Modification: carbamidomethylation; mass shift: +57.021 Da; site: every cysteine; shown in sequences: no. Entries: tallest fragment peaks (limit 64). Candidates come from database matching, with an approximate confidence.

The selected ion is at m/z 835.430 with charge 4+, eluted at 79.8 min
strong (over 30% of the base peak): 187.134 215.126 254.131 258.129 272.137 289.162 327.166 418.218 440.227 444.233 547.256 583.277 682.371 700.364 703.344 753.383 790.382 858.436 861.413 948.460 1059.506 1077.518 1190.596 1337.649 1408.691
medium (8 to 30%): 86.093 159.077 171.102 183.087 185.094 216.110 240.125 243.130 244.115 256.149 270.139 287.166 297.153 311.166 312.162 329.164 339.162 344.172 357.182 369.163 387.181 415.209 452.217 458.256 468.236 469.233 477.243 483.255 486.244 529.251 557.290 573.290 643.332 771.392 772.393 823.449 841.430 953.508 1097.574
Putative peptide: TLEADAVASLGSAVVGVSTTTAFIESASGVEEGGR
Probability correct: 90%
Elemental formula: C141H232N38O55 | Calculated mass: 3337.6525 Da | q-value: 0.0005 | Order not fixed by the main ion series: T1-V7, L10-T21, I24-E25, G29-V30, G33-R35
Peak labels:
y3	289.16
y5	547.26
y7	703.34
y8	790.38
y9	861.41
y10	948.46
y12	1190.60
y13	1337.65
y14	1408.69
b7	700.36
b8	771.39
b9	858.44
y3-NH3	272.14
y5-H2O	529.25
y8-NH3 2+	387.18
b6-H2O	583.28
b8-H2O	753.38
b10-H2O	953.51
b12-H2O	1097.57
internal-ADAV	357.18
internal-FIES	477.24
b8 isotope	772.39

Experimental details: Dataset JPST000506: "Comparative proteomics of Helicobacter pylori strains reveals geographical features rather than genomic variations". Digestion: trypsin.